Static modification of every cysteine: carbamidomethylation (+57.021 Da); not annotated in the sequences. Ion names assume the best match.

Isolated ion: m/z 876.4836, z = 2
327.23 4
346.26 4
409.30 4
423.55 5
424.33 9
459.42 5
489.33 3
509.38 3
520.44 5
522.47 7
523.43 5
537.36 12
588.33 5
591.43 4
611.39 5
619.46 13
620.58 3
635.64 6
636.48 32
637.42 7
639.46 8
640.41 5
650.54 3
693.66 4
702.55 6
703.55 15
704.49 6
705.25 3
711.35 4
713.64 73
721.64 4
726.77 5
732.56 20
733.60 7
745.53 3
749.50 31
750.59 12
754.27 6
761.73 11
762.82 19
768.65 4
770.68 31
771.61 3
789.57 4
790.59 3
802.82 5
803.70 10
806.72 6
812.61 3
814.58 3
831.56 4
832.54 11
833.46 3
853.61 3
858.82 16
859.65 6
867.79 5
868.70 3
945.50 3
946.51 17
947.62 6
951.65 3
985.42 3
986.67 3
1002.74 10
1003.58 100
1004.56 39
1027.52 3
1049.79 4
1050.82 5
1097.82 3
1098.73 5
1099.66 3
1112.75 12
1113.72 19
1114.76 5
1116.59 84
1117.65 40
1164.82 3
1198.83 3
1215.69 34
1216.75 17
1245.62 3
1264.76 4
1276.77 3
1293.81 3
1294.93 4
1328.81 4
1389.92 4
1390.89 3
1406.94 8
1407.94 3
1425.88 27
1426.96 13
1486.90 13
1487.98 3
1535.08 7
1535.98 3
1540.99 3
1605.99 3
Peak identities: 346.26 y3, 459.42 y4, 588.33 y5, 703.55 y6, 832.54 y7, 946.51 y8, 1003.58 y9, 1116.59 y10, 1215.69 y11, 1328.81 y12, 1425.88 y13, 713.64 y13(2+), 770.68 y14(2+), 327.23 b3, 424.33 b4, 537.36 b5, 636.48 b6, 749.50 b7, 806.72 b8, 1049.79 b10, 1164.82 b11, 1293.81 b12, 1406.94 b13, 1605.99 b15, 761.73 y14-18(2+), 520.44 b5-17, 619.46 b6-17, 732.56 b7-17, 789.57 b8-17, 1276.77 b12-17, 509.38 a5, 721.64 a7, 620.58 b6-17 13C, 637.42 b6 13C, 704.49 y6 13C, 733.60 b7-17 13C, 750.59 b7 13C, 833.46 y7 13C, 947.62 y8 13C, 1004.56 y9 13C, 1117.65 y10 13C, 1216.75 y11 13C, 1407.94 b13 13C, 1426.96 y13 13C
Peptide call: VLNPIVIGNEN(+0.98)EIQAK [0.65]; VLNPIVIGN(+0.98)ENEIQAK [0.30]
Species: Bacillus subtilis

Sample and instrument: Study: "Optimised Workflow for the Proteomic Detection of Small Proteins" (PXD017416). The sample under study is from Bacillus subtilis subsp. subtilis str. 168. Recorded for this sample: strain: 168 trp+; material: cells; extract: trypsin digest; method: LTQ Orbitrap Elite, CID. The protease used was trypsin. The spectra were recorded with CID fragmentation. Fragment masses are of low resolution, good to about 0.5 m/z.